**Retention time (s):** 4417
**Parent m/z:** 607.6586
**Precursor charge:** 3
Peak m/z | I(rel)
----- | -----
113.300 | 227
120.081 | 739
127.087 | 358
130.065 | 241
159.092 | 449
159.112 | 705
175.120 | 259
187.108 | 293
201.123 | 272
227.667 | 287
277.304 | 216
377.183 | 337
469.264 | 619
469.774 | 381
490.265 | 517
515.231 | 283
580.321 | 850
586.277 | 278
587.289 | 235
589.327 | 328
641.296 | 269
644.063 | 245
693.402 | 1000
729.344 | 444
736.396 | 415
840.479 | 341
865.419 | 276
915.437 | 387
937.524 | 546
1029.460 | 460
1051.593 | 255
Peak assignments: y1 = 175.12, y4 = 580.32, y5 = 693.40, y6 = 840.48, y7 = 937.52, y7^2 = 469.26, b5 = 586.28, Imm-F = 120.08
Leading candidate: QELNTLANPFLAK[+43.0058]YR
Chance of being right: 40%

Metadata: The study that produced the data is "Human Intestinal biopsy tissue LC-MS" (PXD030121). In terms of species, the sample is from Homo sapiens. Recorded for this sample: material: colon biopsy tissue; clinical group: severe ulcerative colitis; treatment: none (no infliximab history). Enzyme: trypsin. Instrument: Orbitrap Exploris 480; fragmentation: HCD.